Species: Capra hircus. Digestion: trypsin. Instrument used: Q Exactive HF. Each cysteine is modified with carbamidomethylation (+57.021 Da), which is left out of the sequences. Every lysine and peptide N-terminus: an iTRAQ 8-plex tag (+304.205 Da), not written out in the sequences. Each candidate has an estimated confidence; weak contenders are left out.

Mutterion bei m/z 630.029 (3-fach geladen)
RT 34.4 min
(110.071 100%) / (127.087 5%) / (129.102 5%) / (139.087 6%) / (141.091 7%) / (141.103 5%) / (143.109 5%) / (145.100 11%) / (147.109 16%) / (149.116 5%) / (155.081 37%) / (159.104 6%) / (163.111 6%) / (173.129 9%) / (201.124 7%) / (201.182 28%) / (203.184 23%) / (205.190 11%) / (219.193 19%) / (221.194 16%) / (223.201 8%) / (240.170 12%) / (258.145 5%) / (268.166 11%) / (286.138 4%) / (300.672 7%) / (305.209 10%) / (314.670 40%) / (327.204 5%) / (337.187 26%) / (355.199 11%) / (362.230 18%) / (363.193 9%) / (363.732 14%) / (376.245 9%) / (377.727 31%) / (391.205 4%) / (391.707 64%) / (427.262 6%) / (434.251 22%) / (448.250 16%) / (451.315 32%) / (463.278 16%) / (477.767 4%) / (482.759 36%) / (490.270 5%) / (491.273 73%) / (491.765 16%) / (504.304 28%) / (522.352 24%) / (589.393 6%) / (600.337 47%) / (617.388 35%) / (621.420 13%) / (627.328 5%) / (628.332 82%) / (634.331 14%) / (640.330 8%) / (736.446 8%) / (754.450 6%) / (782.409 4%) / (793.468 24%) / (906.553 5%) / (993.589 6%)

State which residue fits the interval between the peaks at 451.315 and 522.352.
The two peaks differ by 71.037; this matches alanine (A), residue mass 71.037.

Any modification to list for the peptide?
No, nothing to report.

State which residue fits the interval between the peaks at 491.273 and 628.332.
A difference of 137.059 is observed; it matches histidine (H), residue mass 137.059.

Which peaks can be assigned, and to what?
y1 at 451.315 | y2 at 522.352 | y3 at 621.420 | y4 at 736.446 | y5 at 793.468 | y6 at 906.553 | y7 at 993.589 | b1 at 362.230 | b2 at 491.273 | b3 at 628.332 | b3++ at 314.670 | b4++ at 363.193 | b5 at 782.409 | b5++ at 391.707 | b6++ at 448.250 | b7++ at 491.765 | b10++ at 634.331 | b7-H2O++ at 482.759 | a2 at 463.278 | a3 at 600.337 | int(PG-CO) at 127.087 | int(PG) at 155.081 | int(LS-CO) at 173.129 | int(LS) at 201.124 | int(GLS) at 258.145 | int(PGL) at 268.166 | int(IGD) at 286.138 | imm. H at 110.071 | whole tag at 305.209

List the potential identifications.
GEHPGLSIGDVAK [99%]